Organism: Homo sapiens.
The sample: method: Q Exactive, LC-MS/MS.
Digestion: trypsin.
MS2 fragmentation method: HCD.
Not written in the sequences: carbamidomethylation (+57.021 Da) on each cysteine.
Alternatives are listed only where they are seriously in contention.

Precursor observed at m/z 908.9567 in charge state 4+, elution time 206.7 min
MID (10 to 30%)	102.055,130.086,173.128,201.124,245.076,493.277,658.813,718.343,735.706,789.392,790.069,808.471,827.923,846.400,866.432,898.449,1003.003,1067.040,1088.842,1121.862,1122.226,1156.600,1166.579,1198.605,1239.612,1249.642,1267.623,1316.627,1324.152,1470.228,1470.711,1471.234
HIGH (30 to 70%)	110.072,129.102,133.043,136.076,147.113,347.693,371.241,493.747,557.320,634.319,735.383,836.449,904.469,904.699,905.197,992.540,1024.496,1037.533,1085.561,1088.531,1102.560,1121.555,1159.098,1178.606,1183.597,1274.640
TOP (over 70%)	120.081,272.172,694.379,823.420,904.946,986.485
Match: NPDRVLIGGDETPEGQRAVQALCAVYEHWVPR, 99%
Modified residues: only the fixed ones
Molecular formula: C158H246N48O49S
Share of listed intensity explained: 63%
Protein's organism: Homo sapiens
Identified fragments: 986.49: y7, 272.17: y2, 823.42: y6, 904.95: prec-NH3^4+ M+1, 694.38: y5, 905.20: prec-NH3^4+ M+2, 557.32: y4, 136.08: immonium Y, 110.07: immonium H, 371.24: y3, 1183.60: y20^2+, 1102.56: b21^2+, 904.70: prec-NH3^4+, 493.75: y7^2+, 133.04: immonium C(cam), 1159.10: b22^2+, 347.69: y5^2+, 735.38: b21^3+, 634.32: b12^2+, 1037.53: b10, 1085.56: y8, 1274.64: b24^2+, 1316.63: y10, 1166.58: b11, 1003.00: b19^2+, 1156.60: y9, 1267.62: b12, 1067.04: b20^2+, 102.06: immonium E, 808.47: b7, 658.81: y10^2+, 789.39: y20^3+, 245.08: int(DE), 1324.15: b25^2+, 1470.23: b27^2+